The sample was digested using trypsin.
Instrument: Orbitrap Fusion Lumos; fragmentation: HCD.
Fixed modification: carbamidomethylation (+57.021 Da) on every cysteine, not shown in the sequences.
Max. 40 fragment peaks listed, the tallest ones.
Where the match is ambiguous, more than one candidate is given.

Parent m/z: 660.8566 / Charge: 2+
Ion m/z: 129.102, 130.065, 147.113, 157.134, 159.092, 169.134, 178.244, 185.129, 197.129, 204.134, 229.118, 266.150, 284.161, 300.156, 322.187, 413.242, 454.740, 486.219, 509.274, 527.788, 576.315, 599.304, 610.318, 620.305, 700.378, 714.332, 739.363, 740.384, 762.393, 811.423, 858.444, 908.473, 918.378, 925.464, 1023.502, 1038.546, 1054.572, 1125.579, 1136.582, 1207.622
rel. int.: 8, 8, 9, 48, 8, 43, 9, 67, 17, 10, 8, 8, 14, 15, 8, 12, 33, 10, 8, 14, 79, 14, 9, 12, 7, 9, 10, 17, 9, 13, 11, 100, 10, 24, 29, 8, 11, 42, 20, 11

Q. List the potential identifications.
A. IALDPASTELYK
How sure: confident

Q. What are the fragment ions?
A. {"y1": 147.11, "y6": 740.38, "y7": 811.42, "y8": 908.47, "y8^2": 454.74, "y9": 1023.50, "y10": 1136.58, "y11": 1207.62, "b2": 185.13, "b4": 413.24, "y1-H2O": 129.10, "a2": 157.13, "int LD": 229.12, "int ALD": 300.16, "int PASTE": 486.22, "int PASTEL": 599.30}